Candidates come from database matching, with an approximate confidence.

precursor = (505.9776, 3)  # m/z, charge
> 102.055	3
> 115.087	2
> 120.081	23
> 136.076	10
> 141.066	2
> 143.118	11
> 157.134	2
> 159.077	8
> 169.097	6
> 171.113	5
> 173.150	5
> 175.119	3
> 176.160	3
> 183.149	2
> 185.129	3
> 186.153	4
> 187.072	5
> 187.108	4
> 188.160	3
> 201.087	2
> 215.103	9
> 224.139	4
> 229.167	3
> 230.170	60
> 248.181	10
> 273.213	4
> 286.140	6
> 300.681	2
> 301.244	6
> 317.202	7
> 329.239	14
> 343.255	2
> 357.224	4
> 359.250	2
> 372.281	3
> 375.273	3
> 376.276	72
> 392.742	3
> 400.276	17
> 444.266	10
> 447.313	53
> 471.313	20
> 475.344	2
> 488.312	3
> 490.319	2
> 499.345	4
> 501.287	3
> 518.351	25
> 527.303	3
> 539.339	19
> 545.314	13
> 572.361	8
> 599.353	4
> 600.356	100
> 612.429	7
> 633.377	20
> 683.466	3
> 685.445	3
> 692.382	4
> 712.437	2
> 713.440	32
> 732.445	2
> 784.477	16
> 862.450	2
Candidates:
* [+229.1629]-VAAELAVDAAK[+229.1629] | 0.99
Modified residues: a TMT 6/10/11-plex tag on the N-terminus and a TMT 6/10/11-plex tag on K11; Precursor error: +2.4 ppm; Matched intensity: 73%; Cleavages seen: 10 of 10; Neutral mass: 1514.911 Da; Residues the ladder does not order: none
Fragment matches:
600.356: b_4
376.276: y_1
230.170: tag ion
447.313: y_2
713.440: b_5
518.351: y_3
471.313: b_3
633.377: y_4
400.276: b_2
784.477: b_6
329.239: b_1
143.118: internal AV-CO
215.103: internal VD
159.077: internal DA-CO
572.361: a_4
286.140: internal AVD
301.244: a_1
187.072: internal DA
171.113: internal AV
187.108: internal VD-CO
185.129: internal LA
102.055: imm E
685.445: a_5
372.281: a_2
201.087: internal AE
359.250: y_1-NH3
157.134: internal LA-CO
732.445: y_5

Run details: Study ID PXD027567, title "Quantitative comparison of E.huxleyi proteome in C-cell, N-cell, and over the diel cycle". The analysed material came from Emiliania huxleyi. Cells sonicated in SDS buffer, FASP/on-filter tryptic digest, TMT labelling, C18 desalting; nanoLC (EASY-nLC 1000, C18, 4 h gradient) on Q Exactive HF. Enzyme used for proteolysis: trypsin. Instrument: Q Exactive HF, HCD.